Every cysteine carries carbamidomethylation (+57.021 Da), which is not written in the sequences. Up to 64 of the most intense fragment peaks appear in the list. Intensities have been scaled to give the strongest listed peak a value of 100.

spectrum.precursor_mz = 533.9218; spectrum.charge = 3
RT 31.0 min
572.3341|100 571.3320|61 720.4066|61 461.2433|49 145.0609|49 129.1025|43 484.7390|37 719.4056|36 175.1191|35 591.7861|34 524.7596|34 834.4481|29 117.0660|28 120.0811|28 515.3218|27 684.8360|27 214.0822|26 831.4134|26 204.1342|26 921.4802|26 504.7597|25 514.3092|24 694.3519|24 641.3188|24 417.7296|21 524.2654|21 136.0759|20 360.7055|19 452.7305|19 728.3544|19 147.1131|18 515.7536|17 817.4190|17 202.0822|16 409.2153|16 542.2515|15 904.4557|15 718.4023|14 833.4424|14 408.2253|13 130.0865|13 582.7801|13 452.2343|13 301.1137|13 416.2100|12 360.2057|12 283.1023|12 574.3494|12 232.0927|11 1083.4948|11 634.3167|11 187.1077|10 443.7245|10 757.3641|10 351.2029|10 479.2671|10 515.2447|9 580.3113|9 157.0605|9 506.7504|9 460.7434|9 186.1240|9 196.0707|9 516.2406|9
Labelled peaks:
y1 147.11
y2 204.13
y3 351.20
y4 408.23
y5 479.27
y6 580.31
y7 694.35
y8 831.41
y8++ 416.21
y9++ 484.74
y10 1083.49
y10++ 542.25
y11++ 591.79
y12++ 641.32
y13++ 684.84
y14++ 728.35
b2 145.06
b3 232.09
y1-H2O 129.10
y1-NH3 130.09
y2-H2O 186.12
y2-NH3 187.11
y11-H2O++ 582.78
b3-H2O 214.08
b4-H2O 301.11
a2 117.07
imm(F) 120.08
Peptide: SGSSVVDHHNTAGFGK
Posterior probability: 99%
Protein's organism: Segatella baroniae | Measured neutral mass: 1598.744 Da | Cleavage: one end was not made by the enzyme | Order taken from the database: S1-G2

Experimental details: Sample origin: Segatella baroniae B14. Experimental condition: strain: B14; material: cells; medium: M2-B. The peptides result from digestion with trypsin. Note that the data were acquired on Q Exactive HF with HCD fragmentation.